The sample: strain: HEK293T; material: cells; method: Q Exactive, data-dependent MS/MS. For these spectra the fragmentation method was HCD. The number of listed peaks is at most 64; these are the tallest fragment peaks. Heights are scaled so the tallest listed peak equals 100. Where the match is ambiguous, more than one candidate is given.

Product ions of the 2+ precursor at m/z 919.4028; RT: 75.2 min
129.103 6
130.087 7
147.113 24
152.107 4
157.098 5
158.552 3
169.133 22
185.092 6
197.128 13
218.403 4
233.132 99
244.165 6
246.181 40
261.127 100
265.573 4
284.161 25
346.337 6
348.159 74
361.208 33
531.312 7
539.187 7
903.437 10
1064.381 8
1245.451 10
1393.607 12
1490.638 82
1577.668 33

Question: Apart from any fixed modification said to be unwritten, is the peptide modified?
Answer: Yes, the peptide has oxidation on M1 and carbamidomethylation on C7.

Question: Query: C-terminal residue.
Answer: It is lysine (K).

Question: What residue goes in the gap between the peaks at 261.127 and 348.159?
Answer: They sit 87.032 apart, and that matches serine (S) (residue mass 87.032).

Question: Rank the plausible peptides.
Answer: M[Oxidation]ISPSDC[Carbamidomethyl]QEENAVDVK
Estimated confidence: confident, 99%

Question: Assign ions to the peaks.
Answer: 129.10 = y1-H2O | 130.09 = y1-NH3 | 147.11 = y1 | 157.10 = int. SP-CO | 185.09 = int. SP | 197.13 = b2-CH4SO | 233.13 = a2 | 246.18 = y2 | 261.13 = b2 | 284.16 = b3-CH4SO | 348.16 = b3 | 361.21 = y3 | 531.31 = y5 | 903.44 = y8 | 1393.61 = y12 | 1490.64 = y13 | 1577.67 = y14

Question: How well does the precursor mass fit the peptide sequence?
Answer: m/z calculated: 919.4008. Resulting error: +2.2 ppm.

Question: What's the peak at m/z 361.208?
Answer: The peak at m/z 361.208 belongs to y3, i.e. the last 3 residues (DVK), charge 1+.

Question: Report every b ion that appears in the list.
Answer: b2 and b3.

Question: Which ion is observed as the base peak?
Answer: m/z 261.127 is labelled b2, which refers to the first 2 residues (MI), charge 1+.